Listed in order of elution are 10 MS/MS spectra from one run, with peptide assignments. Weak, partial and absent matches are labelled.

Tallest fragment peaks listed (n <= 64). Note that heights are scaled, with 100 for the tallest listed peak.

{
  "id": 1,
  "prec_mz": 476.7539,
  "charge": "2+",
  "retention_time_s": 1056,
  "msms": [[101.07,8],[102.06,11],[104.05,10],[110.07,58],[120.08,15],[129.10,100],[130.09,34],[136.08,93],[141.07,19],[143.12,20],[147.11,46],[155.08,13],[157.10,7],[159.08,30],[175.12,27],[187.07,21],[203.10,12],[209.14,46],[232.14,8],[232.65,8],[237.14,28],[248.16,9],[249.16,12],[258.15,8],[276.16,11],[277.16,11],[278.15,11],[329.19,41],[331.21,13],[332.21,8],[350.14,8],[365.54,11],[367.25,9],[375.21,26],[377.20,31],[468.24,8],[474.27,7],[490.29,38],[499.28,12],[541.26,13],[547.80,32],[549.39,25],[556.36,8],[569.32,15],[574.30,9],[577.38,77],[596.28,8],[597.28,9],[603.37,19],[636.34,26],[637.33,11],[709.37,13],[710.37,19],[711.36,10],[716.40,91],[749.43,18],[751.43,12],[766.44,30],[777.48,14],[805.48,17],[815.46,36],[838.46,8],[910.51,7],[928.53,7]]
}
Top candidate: GEYIITEK - 50%; or GEYLITEK - 50%
Leucine and isoleucine cannot be told apart here.
Ion assignments for the leading candidate: y1 = 147.11; y2 = 276.16; y3 = 377.20; y4 = 490.29; y5 = 603.37; y6 = 766.44; b2 = 187.07; b3 = 350.14; y1-H2O = 129.10; y1-NH3 = 130.09; y2-H2O = 258.15; y4-NH3 2+ = 237.14; y6-NH3 2+ = 375.21; a2 = 159.08; parent-NH3 2+ = 468.24; Imm-E = 102.06; Imm-Y = 136.08

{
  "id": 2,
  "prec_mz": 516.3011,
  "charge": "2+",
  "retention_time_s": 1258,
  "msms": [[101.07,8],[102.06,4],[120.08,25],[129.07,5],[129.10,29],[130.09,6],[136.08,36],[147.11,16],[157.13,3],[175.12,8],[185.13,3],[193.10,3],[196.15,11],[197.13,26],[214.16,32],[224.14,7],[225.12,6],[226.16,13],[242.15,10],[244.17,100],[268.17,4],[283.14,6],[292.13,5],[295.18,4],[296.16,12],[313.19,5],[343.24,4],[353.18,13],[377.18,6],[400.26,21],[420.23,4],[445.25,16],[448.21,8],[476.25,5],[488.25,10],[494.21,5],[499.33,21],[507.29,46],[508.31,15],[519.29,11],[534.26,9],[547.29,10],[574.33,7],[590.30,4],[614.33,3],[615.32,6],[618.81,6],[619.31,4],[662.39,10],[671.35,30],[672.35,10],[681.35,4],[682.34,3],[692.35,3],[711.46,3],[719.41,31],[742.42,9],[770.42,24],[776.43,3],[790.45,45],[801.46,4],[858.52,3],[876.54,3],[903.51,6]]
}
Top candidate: QLAGYVGVPK - 99%
Error: +6.3 ppm
Order not shown by the fragments: Q1-L2
Ion assignments: y1 = 147.11; y2 = 244.17; y3 = 343.24; y4 = 400.26; y5 = 499.33; y6 = 662.39; y7 = 719.41; y8 = 790.45; b2 = 242.15; b3 = 313.19; y1-H2O = 129.10; y1-NH3 = 130.09; y2-H2O = 226.16; b2-H2O = 224.14; b2-NH3 = 225.12; b3-H2O = 295.18; b3-NH3 = 296.16; b4-NH3 = 353.18; b6-H2O = 614.33; b7-H2O = 671.35; b8-H2O = 770.42; a1 = 101.07; a2 = 214.16; parent-H2O 2+ = 507.29; internal-AG = 129.07; internal-LA-CO = 157.13; internal-LA = 185.13; internal-VP = 197.13; internal-AGY = 292.13; internal-GYVG = 377.18; Imm-Y = 136.08

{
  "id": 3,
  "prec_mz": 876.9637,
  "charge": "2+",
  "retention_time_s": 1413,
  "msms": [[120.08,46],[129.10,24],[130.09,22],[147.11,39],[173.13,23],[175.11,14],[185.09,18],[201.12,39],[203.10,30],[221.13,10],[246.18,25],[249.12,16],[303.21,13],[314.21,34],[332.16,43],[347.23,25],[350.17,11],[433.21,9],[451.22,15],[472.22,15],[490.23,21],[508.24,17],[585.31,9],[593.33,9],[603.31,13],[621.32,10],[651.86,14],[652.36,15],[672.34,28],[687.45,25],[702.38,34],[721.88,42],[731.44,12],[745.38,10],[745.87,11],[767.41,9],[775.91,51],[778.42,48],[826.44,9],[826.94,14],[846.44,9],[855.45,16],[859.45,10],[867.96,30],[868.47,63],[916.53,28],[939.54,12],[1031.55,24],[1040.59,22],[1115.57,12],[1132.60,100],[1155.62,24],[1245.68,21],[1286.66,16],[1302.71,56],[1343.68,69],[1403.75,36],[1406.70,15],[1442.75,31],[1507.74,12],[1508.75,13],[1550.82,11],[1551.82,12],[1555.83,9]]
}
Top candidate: TTFTGITDNDRALTVK - 99%
Error: +4.3 ppm
Order not shown by the fragments: N9-D10, R11-L13
Ion assignments: y1 = 147.11; y2 = 246.18; y3 = 347.23; y6 = 687.45; y8 = 916.53; y9 = 1031.55; y10 = 1132.60; y11 = 1245.68; y12 = 1302.71; y12 2+ = 651.86; y13 = 1403.75; y13 2+ = 702.38; y14 = 1550.82; y14 2+ = 775.91; y15 2+ = 826.44; b2 = 203.10; b3 = 350.17; b4 = 451.22; b5 = 508.24; b6 = 621.32; b13 = 1406.70; b14 = 1507.74; y1-H2O = 129.10; y1-NH3 = 130.09; y10-NH3 = 1115.57; b2-H2O = 185.09; b3-H2O = 332.16; b4-H2O = 433.21; b5-H2O = 490.23; b6-H2O = 603.31; b14-H2O 2+ = 745.38; b14-NH3 2+ = 745.87; a2 = 175.11; a6 = 593.33; parent-H2O 2+ = 867.96; internal-TV-CO = 173.13; internal-TV = 201.12; internal-TF-CO = 221.13; internal-TF = 249.12; internal-LTV = 314.21; Imm-F = 120.08; y12 2+ M+1 = 652.36; y15 2+ M+1 = 826.94; b14 M+1 = 1508.75; y14 M+1 = 1551.82

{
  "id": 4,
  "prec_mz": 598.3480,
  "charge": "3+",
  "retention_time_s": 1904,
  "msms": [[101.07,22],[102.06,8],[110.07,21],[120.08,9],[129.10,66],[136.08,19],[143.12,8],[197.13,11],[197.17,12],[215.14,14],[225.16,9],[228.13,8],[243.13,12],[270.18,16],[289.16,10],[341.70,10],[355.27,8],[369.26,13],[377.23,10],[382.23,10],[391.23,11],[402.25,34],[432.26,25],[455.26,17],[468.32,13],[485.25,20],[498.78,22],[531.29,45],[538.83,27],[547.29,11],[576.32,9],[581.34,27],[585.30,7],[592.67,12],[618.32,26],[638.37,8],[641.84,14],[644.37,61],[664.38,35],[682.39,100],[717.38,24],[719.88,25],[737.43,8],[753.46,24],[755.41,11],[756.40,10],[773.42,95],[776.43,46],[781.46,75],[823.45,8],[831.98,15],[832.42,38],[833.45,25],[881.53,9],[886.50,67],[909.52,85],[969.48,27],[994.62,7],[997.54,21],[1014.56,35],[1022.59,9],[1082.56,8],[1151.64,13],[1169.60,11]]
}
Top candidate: KLLGVLSLHDVADAVSR - 99%
Error: +0.8 ppm
Order not shown by the fragments: K1-L2, G4-V5, A14-R17
Ion assignments: y4 = 432.26; y5 = 547.29; y6 = 618.32; y7 = 717.38; y8 = 832.42; y9 = 969.48; y9 2+ = 485.25; y10 = 1082.56; y11 = 1169.60; y11 2+ = 585.30; y12 2+ = 641.84; y14 2+ = 719.88; y15 2+ = 776.43; b3 = 355.27; b10 2+ = 538.83; b2-NH3 = 225.16; parent-NH3 3+ = 592.67; internal-LGV = 270.18; Imm-H = 110.07
Likely also present: VRIPDTVQIEIELRN (3+, m/z 599.01): y2 = 289.16; b3 = 369.26; y3 = 402.25; y4 = 531.29; b5 = 581.34; y5 = 644.37; b6 = 682.39; y6 = 773.42; b7 = 781.46; y7 = 886.50; b8 = 909.52; y8 = 1014.56; b10 = 1151.64

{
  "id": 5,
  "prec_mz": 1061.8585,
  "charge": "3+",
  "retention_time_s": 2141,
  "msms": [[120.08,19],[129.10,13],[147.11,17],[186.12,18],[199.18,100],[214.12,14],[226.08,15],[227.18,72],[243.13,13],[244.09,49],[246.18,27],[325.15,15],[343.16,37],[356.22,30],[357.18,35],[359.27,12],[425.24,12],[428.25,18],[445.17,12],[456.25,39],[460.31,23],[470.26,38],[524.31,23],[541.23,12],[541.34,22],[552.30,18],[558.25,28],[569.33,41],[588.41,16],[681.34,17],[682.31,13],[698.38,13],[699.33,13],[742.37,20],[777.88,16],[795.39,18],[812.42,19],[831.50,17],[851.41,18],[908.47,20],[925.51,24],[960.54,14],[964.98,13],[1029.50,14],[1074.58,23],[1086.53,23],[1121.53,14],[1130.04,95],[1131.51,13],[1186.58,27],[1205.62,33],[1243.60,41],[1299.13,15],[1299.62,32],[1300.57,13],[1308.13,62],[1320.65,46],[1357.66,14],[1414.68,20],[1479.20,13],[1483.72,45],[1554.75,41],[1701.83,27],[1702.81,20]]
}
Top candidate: ILENVENISNENLFAYDMNENEKTIVK - 99%
Error: +3.0 ppm
Order not shown by the fragments: N12-L13, N21-E22
Ion assignments: y1 = 147.11; y2 = 246.18; y3 = 359.27; y4 = 460.31; y5 = 588.41; y7 = 831.50; y8 = 960.54; y9 = 1074.58; y10 = 1205.62; y11 = 1320.65; y12 = 1483.72; y12 2+ = 742.37; y13 = 1554.75; y13 2+ = 777.88; y14 = 1701.83; y14 2+ = 851.41; y16 2+ = 964.98; y17 2+ = 1029.50; y18 2+ = 1086.53; y19 2+ = 1130.04; y20 2+ = 1186.58; y21 2+ = 1243.60; y22 2+ = 1308.13; y23 2+ = 1357.66; y24 2+ = 1414.68; y25 2+ = 1479.20; b2 = 227.18; b3 = 356.22; b4 = 470.26; b5 = 569.33; b6 = 698.38; b7 = 812.42; b8 = 925.51; y1-H2O = 129.10; y19-NH3 2+ = 1121.53; y22-H2O 2+ = 1299.13; y22-NH3 2+ = 1299.62; b5-NH3 = 552.30; b7-NH3 = 795.39; b8-NH3 = 908.47; a2 = 199.18; a5 = 541.34; internal-NV-CO = 186.12; internal-NV = 214.12; internal-EN-H2O = 226.08; internal-LE = 243.13; internal-EN = 244.09; internal-ENV-H2O = 325.15; internal-ENV = 343.16; internal-LEN = 357.18; internal-SNEN = 445.17; internal-LENV = 456.25; Imm-F = 120.08

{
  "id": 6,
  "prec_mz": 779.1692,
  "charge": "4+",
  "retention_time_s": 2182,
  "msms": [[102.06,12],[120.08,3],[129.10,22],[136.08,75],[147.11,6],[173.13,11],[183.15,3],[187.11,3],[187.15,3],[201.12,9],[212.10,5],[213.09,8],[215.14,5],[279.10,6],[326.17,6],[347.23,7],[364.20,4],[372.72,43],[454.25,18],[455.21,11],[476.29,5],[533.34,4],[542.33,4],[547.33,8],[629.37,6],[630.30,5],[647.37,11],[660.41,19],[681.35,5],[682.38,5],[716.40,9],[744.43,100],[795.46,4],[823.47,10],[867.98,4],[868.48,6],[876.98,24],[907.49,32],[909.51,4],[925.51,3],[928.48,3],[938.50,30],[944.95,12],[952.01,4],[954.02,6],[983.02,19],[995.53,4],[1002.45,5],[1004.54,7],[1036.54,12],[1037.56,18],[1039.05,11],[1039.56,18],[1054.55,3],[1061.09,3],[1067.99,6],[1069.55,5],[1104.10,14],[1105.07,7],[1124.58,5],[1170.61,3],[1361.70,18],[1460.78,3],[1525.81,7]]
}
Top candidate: KFSIALYDVSSSNLKVPDIEYPNSVSIK - 99%
Error: +4.6 ppm
Order not shown by the fragments: K1-I4, S12-L14, S24-V25, S26-I27
Ion assignments: y1 = 147.11; y3 = 347.23; y5 = 533.34; y6 = 647.37; y7 = 744.43; y7 2+ = 372.72; y8 = 907.49; y8 2+ = 454.25; y9 = 1036.54; y12 = 1361.70; y12 2+ = 681.35; y13 = 1460.78; y17 2+ = 952.01; y18 2+ = 995.53; y19 2+ = 1039.05; b4 = 476.29; b5 = 547.33; b6 = 660.41; b7 = 823.47; b8 = 938.50; b9 = 1037.56; b14 = 1525.81; b16 2+ = 876.98; b17 2+ = 925.51; b18 2+ = 983.02; b19 2+ = 1039.56; b20 2+ = 1104.10; y1-H2O = 129.10; y4-NH3 2+ = 215.14; y6-H2O = 629.37; y7-NH3 2+ = 364.20; b16-H2O 2+ = 867.98; internal-SI-CO = 173.13; internal-VS = 187.11; internal-SI = 201.12; internal-PN = 212.10; internal-PD = 213.09; internal-YD = 279.10; internal-PDI = 326.17; internal-PDIE = 455.21; Imm-E = 102.06; Imm-F = 120.08; Imm-Y = 136.08; b16-H2O 2+ M+1 = 868.48

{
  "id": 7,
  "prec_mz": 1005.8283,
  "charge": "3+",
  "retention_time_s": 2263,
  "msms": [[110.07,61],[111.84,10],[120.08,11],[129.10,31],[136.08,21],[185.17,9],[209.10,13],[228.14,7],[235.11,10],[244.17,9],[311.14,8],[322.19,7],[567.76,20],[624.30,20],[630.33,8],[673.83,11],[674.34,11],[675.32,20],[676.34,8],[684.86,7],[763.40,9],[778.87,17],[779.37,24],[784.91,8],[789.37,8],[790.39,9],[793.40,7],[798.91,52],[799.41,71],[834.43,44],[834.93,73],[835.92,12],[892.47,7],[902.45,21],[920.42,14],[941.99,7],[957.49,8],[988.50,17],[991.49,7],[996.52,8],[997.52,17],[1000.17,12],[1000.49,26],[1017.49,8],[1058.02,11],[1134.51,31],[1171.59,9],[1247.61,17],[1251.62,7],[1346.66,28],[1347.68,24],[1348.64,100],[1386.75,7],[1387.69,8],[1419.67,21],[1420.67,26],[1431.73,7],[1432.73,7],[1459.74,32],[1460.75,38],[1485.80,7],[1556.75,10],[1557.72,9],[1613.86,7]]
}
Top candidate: NLREEYDVDLVIHAPFSDLNPASMNR - 90%
Error: +2.5 ppm
Order not shown by the fragments: N1-L2, R3-D7, V8-D9, P15-S17, P21-R26
Ion assignments: y6 = 675.32; y7 = 789.37; y8 = 902.45; y9 = 1017.49; y12 = 1348.64; y13 = 1419.67; y14 = 1556.75; y14 2+ = 778.87; b2 = 228.14; b7 = 920.42; b9 = 1134.51; b9 2+ = 567.76; b10 = 1247.61; b10 2+ = 624.30; b11 = 1346.66; b11 2+ = 673.83; b12 = 1459.74; b13 2+ = 798.91; b14 2+ = 834.43; b13-NH3 2+ = 790.39; b17-NH3 2+ = 991.49; parent-NH3 3+ = 1000.17; internal-HA = 209.10; internal-FS = 235.11; internal-IHA = 322.19; Imm-H = 110.07; Imm-F = 120.08; Imm-Y = 136.08; b11 2+ M+1 = 674.34; y14 2+ M+1 = 779.37; b13 2+ M+1 = 799.41; b14 2+ M+1 = 834.93; parent-NH3 3+ M+1 = 1000.49; y13 M+1 = 1420.67; b12 M+1 = 1460.75

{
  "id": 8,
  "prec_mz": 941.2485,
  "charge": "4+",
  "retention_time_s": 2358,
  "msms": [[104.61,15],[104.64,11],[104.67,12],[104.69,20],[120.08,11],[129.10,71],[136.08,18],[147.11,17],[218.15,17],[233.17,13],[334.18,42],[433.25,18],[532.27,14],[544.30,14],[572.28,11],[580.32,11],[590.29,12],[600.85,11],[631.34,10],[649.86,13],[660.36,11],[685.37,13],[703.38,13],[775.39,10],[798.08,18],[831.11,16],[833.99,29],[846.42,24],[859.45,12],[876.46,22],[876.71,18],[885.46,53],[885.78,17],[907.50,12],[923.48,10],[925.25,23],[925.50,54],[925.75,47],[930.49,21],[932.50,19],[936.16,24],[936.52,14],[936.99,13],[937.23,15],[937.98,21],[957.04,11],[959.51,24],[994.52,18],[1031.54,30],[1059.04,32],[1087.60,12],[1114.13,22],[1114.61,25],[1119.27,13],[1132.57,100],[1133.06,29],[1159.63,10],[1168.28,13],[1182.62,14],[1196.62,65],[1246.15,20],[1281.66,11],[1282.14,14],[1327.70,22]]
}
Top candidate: FLM[Oxidation]DESKDVNINIGEKVSVLNAEIKLADIEAEAK - 90%
Error: +5.4 ppm
Order not shown by the fragments: F1-I13, G14-K16, S18-E23, I29-E32
Ion assignments: y1 = 147.11; y2 = 218.15; y6 = 660.36; y7 = 775.39; y8 = 846.42; y9 = 959.51; y10 = 1087.60; y10 2+ = 544.30; y11 2+ = 600.85; y17 2+ = 907.50; y18 2+ = 957.04; y21 2+ = 1114.13; b23 2+ = 1281.66; y1-H2O = 129.10; b19-H2O 2+ = 1059.04; a2 = 233.17; parent-CH4SO 4+ = 925.25; parent-NH3 4+ = 936.99; Imm-F = 120.08; parent-CH4SO 4+ M+1 = 925.50; parent-CH4SO 4+ M+2 = 925.75
Likely also present: AVYVKFEISQELEEKTAEVVANAEK (3+, m/z 942.16): b3 = 334.18; b4 = 433.25; y5 = 532.27; y6 = 631.34; y8 = 859.45; y9 = 930.49; y10 = 1031.54; y11 = 1159.63

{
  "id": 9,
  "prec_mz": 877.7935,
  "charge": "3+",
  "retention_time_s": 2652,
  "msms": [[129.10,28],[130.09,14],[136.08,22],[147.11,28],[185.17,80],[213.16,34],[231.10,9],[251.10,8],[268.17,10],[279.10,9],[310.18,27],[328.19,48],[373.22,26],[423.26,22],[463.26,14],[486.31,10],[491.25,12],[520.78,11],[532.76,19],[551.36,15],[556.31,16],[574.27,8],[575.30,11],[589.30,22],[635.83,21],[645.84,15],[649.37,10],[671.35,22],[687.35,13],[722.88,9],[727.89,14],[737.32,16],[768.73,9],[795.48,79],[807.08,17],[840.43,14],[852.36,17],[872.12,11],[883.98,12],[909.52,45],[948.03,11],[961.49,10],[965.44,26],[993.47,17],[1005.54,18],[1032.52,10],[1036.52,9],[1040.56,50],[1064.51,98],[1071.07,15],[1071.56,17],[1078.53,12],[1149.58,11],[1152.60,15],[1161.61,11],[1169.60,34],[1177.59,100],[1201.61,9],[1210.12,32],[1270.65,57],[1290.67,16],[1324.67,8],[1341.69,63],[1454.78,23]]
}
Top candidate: LVDYMDKGAAIIATEMNPFKLYK - 99%
Error: +3.7 ppm
Order not shown by the fragments: L1-V2, G8-A9, P18-F19
Ion assignments: y1 = 147.11; y2 = 310.18; y3 = 423.26; y4 = 551.36; y6 = 795.48; y7 = 909.52; y8 = 1040.56; y8 2+ = 520.78; y9 = 1169.60; y10 = 1270.65; y10 2+ = 635.83; y11 = 1341.69; y11 2+ = 671.35; y12 = 1454.78; y12 2+ = 727.89; y16 2+ = 883.98; y17 2+ = 948.03; y18 2+ = 1005.54; y19 2+ = 1071.07; y20 2+ = 1152.60; y20 3+ = 768.73; y21 2+ = 1210.12; y21 3+ = 807.08; b2 = 213.16; b3 = 328.19; b4 = 491.25; b6 = 737.32; b9 = 993.47; b10 = 1064.51; b10 2+ = 532.76; b11 = 1177.59; b11 2+ = 589.30; b12 = 1290.67; b12 2+ = 645.84; b21 2+ = 1161.61; y1-H2O = 129.10; y1-NH3 = 130.09; y11-NH3 = 1324.67; y21-NH3 2+ = 1201.61; b14-H2O 2+ = 722.88; a2 = 185.17; a4 = 463.26; parent-NH3 3+ = 872.12; internal-TE = 231.10; internal-DY-CO = 251.10; internal-DY = 279.10; internal-PFK = 373.22; internal-PFKL = 486.31; internal-PFKLY = 649.37; Imm-Y = 136.08

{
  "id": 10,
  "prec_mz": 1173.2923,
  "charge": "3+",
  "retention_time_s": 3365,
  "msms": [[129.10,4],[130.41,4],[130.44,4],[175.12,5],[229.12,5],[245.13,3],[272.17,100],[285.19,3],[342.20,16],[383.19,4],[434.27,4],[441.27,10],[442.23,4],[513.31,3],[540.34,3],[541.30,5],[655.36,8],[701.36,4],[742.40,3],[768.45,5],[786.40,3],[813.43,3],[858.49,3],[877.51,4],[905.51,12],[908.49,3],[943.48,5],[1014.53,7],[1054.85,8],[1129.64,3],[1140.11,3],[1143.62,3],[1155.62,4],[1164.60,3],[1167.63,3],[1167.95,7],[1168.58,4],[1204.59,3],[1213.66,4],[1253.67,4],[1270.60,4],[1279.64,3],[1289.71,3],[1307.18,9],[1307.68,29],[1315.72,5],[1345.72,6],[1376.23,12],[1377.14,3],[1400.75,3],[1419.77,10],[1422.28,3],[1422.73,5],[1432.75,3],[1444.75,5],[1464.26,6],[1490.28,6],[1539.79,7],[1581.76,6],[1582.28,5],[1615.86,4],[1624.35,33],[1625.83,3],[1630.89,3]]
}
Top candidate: DILVVDLHPVEDEINKLAQYAKALENSLDPR - 90%
Error: +2.5 ppm
Order not shown by the fragments: D1-I2, P9-D12, E13-Y20, A21-K22, L24-E25, N26-D29
Ion assignments: y1 = 175.12; y2 = 272.17; y6 = 701.36; y8 = 943.48; y9 = 1014.53; y11 = 1213.66; y23 2+ = 1307.18; b2 = 229.12; b3 = 342.20; b4 = 441.27; b5 = 540.34; b6 = 655.36; b7 = 768.45; b8 = 905.51; b12 = 1345.72; b25-NH3 2+ = 1400.75; a8 = 877.51; parent-NH3 3+ = 1167.63

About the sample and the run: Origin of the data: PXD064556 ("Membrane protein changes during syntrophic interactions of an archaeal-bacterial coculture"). Species listed for the study: Nitratidesulfovibrio vulgaris str. Hildenborough and Methanococcus maripaludis S2. Recorded for this sample: treatment: monoculture; material: whole cells; medium: CCMA medium, anaerobic, 37 °C; time: stationary phase. Proteins were proteolysed with trypsin. Instrument and fragmentation method: Orbitrap Exploris 480, HCD.